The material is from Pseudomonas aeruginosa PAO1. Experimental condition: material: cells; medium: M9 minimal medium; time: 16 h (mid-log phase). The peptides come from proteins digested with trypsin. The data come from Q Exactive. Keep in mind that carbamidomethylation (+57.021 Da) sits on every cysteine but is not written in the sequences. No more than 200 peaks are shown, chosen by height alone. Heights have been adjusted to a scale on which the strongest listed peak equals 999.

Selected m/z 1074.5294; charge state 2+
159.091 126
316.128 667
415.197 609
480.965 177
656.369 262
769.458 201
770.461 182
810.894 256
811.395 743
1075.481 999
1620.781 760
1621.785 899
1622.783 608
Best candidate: WEVLPCEGGHVDLPVTSPR
Confidence: fairly confident, 90%
Formula: C95H146N26O29S | Monoisotopic mass: 2147.0470 Da | Share of listed intensity explained: 70% | Bond coverage: 5 of 18 | From protein: Glucokinase (glk, Q9HZ46) | Protein's organism: Pseudomonas aeruginosa | Measured neutral mass: 2147.044 Da
What each peak is:
656.37  y6
769.46  y7
1620.78  y15
810.89  y15²⁺
316.13  b2
415.20  b3
159.09  immonium W
770.46  y7 13C
1621.79  y15 13C
1622.78  y15 13C2